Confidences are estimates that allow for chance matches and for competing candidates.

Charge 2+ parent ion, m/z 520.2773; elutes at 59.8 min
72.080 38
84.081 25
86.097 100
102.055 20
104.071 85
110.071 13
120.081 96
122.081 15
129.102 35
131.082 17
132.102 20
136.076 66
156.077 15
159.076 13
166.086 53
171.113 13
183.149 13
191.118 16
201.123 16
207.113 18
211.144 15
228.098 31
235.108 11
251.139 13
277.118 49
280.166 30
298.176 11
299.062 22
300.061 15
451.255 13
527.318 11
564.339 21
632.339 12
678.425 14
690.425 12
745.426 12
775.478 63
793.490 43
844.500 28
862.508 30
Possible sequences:
1. AFKEVGIEF [0.85]
Elemental formula: C50H74N10O14; Calculated mass: 1038.5386 Da; Share of listed intensity explained: 37%; Backbone bonds with an ion: 3 of 8; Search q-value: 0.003; Organism: Homo sapiens; Precursor neutral mass: 1038.540 Da; Residues the ladder does not order: A1-G6
What each peak is:
ion	m/z
y1+ +F	166.086
b6+	632.339
b7+ +I	745.426
y2-H2O+	277.118
a2+	191.118
immonium V	72.080
immonium K-NH3	84.081
immonium L/I	86.097
immonium E	102.055
immonium F	120.081

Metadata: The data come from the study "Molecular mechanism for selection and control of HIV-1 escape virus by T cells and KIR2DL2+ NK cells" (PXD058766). Species listed for the study: Homo sapiens and Human immunodeficiency virus 1. Experimental condition: strain: CD4.221-C*12:02; material: B lymphoblastoid cells; treatment: HIV-1 NL4-3 PolV472A infection; genotype: virus Pol V472A mutant; time: 3 days post infection; extract: HLA class I peptides (W6/32 immunoprecipitation); fraction: odd fraction pool. Was there a digestion step? No, the peptides were measured without protease treatment. MS instrument: Q Exactive HF.